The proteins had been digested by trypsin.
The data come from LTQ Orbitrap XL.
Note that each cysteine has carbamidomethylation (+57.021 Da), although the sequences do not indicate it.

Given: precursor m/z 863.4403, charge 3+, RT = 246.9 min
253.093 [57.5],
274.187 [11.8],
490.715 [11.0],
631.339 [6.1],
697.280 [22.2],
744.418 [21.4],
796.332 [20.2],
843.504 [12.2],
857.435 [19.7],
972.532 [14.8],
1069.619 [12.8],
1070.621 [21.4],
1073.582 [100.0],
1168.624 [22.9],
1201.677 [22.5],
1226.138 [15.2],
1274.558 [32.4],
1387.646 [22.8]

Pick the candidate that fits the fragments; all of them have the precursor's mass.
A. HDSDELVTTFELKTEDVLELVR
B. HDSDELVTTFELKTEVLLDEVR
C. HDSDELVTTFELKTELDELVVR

The peptide is HDSDELVTTFELKTEVLLDEVR (B). Matched b and y ions by option: 12 for A, 14 for B and 12 for C.

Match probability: 0.99
Fragment ions:
  253.093 b2
  274.187 y2
  490.715 b9-H2O++
  631.339 y5
  697.280 b6
  744.418 y6
  796.332 b7
  843.504 y7
  857.435 parent-H2O+++
  972.532 y8
  1073.582 y9
  1168.624 y20++
  1201.677 y10
  1226.138 y21++
  1274.558 b11
  1387.646 b12